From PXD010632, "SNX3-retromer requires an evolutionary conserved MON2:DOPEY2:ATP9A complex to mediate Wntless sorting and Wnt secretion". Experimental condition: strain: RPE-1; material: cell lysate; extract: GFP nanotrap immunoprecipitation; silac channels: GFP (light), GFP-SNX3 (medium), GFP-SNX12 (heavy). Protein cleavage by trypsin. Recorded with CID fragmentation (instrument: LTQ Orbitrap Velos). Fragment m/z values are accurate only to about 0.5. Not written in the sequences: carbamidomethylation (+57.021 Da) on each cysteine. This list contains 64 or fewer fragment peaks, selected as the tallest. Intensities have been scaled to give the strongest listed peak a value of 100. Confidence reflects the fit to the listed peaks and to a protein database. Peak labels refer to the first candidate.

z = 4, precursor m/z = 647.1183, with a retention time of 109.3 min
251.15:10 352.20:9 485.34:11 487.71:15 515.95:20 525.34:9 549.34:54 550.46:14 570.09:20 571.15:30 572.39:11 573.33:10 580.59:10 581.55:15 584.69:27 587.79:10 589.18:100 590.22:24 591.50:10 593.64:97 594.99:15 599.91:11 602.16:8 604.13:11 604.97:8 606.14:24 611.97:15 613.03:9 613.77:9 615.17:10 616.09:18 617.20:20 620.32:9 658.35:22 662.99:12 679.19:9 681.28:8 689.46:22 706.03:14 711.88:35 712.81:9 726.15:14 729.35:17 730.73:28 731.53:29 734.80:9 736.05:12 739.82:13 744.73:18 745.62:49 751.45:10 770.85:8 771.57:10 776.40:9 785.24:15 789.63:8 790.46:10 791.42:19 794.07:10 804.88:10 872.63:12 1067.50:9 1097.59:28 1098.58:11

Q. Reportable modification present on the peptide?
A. Yes, the peptide carries a heavy SILAC label on K21 and a heavy SILAC label on R22.

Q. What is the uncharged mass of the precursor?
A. 2584.444 Da = 4 × (m/z − 1.00728).

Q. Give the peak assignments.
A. 571.15 = y4, 658.35 = y5, 771.57 = y6, 1097.59 = y9, 549.34 = y9++, 730.73 = y12++, 711.88 = y18+++, 745.62 = y19+++, 352.20 = b3, 744.73 = b13++, 1067.50 = y18++ or b19-H2O++, 1098.58 = y9 isotope

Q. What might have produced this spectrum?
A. TLHTTASNWLHLIPQTLSHLK(+8)R(+10)
Probability: 0.99
Runners-up: none in contention

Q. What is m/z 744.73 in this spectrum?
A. At m/z 744.73: b13++, corresponding to the first 13 residues (TLHTTASNWLHLI), charge 2+.